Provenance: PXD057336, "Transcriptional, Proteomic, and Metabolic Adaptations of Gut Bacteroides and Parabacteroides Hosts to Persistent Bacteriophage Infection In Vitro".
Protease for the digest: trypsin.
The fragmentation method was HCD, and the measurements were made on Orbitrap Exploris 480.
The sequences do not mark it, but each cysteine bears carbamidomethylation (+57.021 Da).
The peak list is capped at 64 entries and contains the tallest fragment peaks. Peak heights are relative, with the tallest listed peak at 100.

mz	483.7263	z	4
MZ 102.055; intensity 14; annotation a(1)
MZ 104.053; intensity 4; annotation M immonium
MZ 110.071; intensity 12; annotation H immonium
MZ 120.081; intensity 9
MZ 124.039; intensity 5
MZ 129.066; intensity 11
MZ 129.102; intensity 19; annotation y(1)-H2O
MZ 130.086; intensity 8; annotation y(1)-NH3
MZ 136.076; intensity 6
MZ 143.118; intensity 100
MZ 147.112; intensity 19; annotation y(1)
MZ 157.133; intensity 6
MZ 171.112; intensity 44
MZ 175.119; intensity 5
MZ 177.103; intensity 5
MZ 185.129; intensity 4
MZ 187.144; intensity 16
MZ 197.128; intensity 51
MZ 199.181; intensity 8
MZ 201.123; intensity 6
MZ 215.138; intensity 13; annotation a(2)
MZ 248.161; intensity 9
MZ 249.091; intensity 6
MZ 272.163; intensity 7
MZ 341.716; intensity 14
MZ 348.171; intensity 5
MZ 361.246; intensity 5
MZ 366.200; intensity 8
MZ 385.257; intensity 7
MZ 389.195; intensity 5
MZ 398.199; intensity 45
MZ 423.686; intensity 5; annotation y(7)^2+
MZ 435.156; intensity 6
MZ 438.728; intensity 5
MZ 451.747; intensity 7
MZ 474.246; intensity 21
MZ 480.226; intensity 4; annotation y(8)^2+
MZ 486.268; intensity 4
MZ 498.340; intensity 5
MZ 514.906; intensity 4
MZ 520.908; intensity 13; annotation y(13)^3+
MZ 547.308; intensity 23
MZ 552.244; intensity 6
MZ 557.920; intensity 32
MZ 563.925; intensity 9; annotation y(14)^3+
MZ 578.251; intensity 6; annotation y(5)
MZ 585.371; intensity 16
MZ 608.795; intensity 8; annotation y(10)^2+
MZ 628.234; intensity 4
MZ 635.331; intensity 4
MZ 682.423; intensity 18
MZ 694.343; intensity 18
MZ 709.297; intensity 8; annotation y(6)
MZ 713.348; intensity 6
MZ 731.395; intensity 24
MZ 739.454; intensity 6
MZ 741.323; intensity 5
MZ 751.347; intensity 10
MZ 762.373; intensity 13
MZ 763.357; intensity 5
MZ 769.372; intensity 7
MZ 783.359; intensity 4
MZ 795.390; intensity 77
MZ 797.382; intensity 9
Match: EIEDTQKELHMMQGDK
Match probability: 90%
Modifications: none
Mass error: -0.2 ppm
Matched intensity: 16%
Bonds covered: 8 of 15
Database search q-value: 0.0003
Neutral mass: 1930.876 Da
Likely interfering peptide: AVTM(ox)ADITK [z=2] - b(2) = 171.112 | y(2) = 248.161 | y(3) = 361.246 | y(5) = 547.308 | y(6) = 694.343 | y(7) = 795.390